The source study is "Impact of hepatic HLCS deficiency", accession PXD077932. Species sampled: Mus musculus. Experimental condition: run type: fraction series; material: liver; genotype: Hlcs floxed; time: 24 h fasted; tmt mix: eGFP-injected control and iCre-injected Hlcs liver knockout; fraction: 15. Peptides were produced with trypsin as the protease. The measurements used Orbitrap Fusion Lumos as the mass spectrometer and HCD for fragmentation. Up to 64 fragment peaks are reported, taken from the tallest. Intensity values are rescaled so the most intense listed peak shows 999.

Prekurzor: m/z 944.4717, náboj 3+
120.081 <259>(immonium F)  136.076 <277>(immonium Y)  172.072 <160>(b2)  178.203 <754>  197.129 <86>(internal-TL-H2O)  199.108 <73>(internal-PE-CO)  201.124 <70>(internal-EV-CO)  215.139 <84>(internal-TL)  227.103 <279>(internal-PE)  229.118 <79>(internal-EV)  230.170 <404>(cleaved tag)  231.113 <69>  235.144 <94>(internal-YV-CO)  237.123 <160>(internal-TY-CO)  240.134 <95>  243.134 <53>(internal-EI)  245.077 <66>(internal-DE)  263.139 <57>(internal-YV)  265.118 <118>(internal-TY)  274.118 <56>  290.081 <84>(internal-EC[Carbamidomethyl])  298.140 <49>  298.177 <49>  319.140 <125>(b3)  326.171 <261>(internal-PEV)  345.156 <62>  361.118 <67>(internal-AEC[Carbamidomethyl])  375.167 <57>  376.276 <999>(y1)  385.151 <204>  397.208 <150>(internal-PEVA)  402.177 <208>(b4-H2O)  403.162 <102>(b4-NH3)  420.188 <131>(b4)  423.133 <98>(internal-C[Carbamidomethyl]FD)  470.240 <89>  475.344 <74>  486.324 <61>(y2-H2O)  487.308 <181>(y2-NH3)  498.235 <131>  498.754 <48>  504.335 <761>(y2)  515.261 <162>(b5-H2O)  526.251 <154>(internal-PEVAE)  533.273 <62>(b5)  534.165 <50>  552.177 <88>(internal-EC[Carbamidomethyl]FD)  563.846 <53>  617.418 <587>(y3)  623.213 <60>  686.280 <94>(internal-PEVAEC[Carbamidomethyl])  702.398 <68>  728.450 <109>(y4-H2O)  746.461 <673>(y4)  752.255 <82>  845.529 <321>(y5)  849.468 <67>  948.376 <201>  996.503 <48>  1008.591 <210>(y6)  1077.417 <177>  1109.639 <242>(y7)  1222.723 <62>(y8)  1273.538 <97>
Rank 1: GNFTLPEVAEC[Carbamidomethyl]FDEITYVELQK[TMT6plex]
Probability correct: 99%
Share of listed intensity explained: 76%
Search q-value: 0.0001
Source protein: Heterogeneous nuclear ribonucleoprotein U (Hnrnpu, Q8VEK3)
Species: Mus musculus
Measured neutral mass: 2830.393 Da